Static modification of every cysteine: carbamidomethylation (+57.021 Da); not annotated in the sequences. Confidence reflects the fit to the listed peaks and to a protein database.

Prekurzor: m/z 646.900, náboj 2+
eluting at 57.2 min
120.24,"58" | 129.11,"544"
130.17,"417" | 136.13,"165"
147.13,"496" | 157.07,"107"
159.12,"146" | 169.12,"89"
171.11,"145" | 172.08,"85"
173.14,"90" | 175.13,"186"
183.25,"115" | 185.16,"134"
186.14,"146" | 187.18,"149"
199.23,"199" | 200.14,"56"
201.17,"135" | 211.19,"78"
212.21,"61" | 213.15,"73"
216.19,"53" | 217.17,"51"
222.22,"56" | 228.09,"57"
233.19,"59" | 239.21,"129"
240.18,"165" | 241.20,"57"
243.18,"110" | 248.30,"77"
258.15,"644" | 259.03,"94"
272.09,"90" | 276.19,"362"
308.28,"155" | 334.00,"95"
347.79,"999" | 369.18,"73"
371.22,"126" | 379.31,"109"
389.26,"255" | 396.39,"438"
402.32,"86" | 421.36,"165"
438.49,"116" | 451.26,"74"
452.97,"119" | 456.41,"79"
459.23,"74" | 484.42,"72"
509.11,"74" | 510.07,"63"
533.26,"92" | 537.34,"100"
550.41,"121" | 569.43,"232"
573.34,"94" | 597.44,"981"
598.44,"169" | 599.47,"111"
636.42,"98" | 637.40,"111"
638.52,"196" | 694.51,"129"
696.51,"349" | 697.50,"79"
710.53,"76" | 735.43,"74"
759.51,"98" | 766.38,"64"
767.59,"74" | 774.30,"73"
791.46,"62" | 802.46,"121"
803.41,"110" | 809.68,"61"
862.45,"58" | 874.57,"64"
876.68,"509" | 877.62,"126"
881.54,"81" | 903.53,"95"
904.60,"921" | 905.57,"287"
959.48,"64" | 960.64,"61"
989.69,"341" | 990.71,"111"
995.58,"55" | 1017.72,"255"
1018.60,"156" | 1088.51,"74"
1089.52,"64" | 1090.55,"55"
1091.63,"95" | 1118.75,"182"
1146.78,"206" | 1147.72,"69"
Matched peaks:
* 147.13 = y1 +K
* 276.19 = y2 +E
* 389.26 = y3 +I
* 599.47 = y5 +PI
* 696.51 = y6 +P
* 809.68 = y7 +L
* 371.22 = b3 +VRD
* 597.44 = b5 +LL
* 694.51 = b6 +P
* 347.79 = b6^2+
* 904.60 = b8 +PI
* 1017.72 = b9 +I
* 1146.78 = b10 +E
* 129.11 = y1-H2O
* 258.15 = y2-H2O
* 239.21 = b2-NH3
* 456.41 = a4
* 569.43 = a5
* 1118.75 = a10
* 396.39 = b7^2+ or y7-H2O^2+
* 452.97 = b8^2+ or y8-H2O^2+
* 598.44 = b5 13C
* 697.50 = y6 13C
* 905.57 = b8 13C
* 1018.60 = b9 13C
* 1147.72 = b10 13C
Candidate: VRDLLPPIIEK
Estimated confidence: confident, 99%
Modified residues: none
Chemical formula: C60H105N15O16
Calculated mass: 1291.7864 Da
Intensity explained: 51%
From protein: Phospho-2-dehydro-3-deoxyheptonate aldolase AroG (aroG, A0R033)
Protein positions: 345-355

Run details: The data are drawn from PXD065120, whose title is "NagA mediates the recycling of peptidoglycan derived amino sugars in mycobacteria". Species sampled: Mycolicibacterium smegmatis. Whole-cell proteomics of Mycobacterium smegmatis wild type and a nagA deletion mutant grown in 7H9 medium to mid-exponential phase. The study asks how loss of the GlcNAc-6-P deacetylase NagA changes cell wall related protein abundance. Digestion protease: trypsin. Mass spectrometer used: Orbitrap Fusion. Fragment tolerance: 0.5 m/z.